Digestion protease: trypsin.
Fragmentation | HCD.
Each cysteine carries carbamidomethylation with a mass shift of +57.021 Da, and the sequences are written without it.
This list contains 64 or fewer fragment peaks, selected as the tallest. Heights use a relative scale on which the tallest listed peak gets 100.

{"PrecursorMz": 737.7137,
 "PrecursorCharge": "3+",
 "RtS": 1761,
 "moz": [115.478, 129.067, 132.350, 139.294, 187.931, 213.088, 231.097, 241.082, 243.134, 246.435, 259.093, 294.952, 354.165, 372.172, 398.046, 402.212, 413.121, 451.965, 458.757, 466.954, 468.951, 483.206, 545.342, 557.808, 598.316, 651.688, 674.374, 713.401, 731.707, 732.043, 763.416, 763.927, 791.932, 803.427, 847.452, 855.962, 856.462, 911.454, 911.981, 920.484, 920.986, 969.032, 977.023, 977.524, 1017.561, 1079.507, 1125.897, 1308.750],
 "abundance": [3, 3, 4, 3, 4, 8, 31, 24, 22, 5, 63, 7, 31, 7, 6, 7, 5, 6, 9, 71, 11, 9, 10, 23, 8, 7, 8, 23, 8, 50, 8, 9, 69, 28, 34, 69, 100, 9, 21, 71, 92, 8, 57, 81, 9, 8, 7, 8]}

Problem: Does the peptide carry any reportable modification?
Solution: No.

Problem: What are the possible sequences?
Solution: EELEQGSRPAPTLEEEKIR (99%)

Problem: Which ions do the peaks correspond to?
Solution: a2 231.097, b2-H2O 241.082, EL internal 243.134, b2 259.093, b3-H2O 354.165, b3 372.172, y6++ 402.212, y7++ 458.757, b4-H2O 483.206, y4 545.342, y9++ 557.808, y17+++ 651.688, y5 674.374, prec-H2O+++ 731.707, prec-NH3+++ 732.043, y13++ 763.416, y14++ 791.932, y6 803.427, y15-NH3++ 847.452, y15++ 855.962, y15++ isotope 856.462, y16-NH3++ 911.981, y16++ 920.484, y16++ isotope 920.986, y17++ 977.023, y17++ isotope 977.524, y8 1017.561, b10-H2O 1079.507